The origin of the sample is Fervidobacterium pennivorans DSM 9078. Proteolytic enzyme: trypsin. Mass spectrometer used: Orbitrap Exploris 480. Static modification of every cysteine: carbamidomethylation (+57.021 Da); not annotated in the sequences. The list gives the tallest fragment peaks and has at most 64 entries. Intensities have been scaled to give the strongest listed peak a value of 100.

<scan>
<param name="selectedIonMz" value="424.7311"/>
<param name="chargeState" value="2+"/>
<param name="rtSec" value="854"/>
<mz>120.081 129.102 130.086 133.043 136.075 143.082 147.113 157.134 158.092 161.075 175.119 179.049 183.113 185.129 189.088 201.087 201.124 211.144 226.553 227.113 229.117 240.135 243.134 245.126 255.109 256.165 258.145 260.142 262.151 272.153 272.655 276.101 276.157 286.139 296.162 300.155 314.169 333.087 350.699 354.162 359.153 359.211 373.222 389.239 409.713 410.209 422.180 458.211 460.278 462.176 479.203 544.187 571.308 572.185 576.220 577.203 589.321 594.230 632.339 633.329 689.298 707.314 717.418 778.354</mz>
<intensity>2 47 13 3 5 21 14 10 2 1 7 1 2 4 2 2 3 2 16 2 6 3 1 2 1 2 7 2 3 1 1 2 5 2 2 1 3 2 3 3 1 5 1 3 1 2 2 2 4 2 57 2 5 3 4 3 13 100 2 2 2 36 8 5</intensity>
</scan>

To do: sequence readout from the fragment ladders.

The 2+ precursor ion, m/z 424.7311, has neutral mass 847.448 Da.

y-ion series, C-terminus onward, starting at 19.018 (water plus a proton):
y1 147.113: +128.095 = K
y2 276.157: +129.044 = E
y3 389.239: +113.082 = L/I
y4 460.278: +71.039 = A
y5 589.321: +129.043 = E
y6 717.418: +128.097 = K
The gap from the last y ion to the whole peptide (MH+) is 131.04, which corresponds to M

Assigned peptide MKEALEK, theoretical mass 847.447 Da. Note that the steps do not separate L from I.

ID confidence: secure, 99%
Ion assignments: 129.102: y1-18, 130.086: y1-17, 147.113: y1, 258.145: y2-18, 260.142: b2, 276.157: y2, 350.699: y6-17(2+), 359.211: y6(2+), 389.239: y3, 460.278: y4, 571.308: y5-18, 589.321: y5, 717.418: y6